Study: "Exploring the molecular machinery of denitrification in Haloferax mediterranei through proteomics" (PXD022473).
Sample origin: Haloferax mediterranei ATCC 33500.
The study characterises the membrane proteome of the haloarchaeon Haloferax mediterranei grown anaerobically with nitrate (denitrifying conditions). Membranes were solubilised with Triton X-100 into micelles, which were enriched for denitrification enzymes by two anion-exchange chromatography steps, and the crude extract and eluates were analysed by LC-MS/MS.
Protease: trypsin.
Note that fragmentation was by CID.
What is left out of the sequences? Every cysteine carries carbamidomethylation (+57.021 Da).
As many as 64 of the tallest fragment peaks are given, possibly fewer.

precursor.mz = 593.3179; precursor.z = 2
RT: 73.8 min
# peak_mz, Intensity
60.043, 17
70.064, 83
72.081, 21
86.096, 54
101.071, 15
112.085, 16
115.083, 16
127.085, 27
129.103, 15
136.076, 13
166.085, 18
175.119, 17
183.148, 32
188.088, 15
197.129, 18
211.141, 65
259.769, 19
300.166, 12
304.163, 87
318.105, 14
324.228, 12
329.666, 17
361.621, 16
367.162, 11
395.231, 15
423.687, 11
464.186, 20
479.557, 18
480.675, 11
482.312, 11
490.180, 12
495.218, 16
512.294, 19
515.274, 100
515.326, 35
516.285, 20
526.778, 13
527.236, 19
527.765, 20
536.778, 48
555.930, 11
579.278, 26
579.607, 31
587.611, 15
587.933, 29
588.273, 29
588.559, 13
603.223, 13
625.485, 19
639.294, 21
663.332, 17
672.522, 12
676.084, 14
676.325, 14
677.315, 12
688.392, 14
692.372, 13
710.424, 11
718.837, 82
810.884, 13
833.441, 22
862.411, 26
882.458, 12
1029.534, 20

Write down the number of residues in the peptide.
Residues: 10.

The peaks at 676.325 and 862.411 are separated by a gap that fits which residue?
gap=186.086; residue=tryptophan (W); residue mass=186.079

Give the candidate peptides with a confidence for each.
LPIWSLGDER - 99%

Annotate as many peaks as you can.
y1 = 175.119, y2 = 304.163, y6 = 676.325, y7 = 862.411, y9(2+) = 536.778, b2 = 211.141, b3 = 324.228, b6 = 710.424, b8 = 882.458, y6-H2O(2+) = 329.666, y9-H2O(2+) = 527.765, a2 = 183.148, imm(S) = 60.043, imm(P) = 70.064, imm(L/I) = 86.096

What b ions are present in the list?
b2, b3, b6 and b8.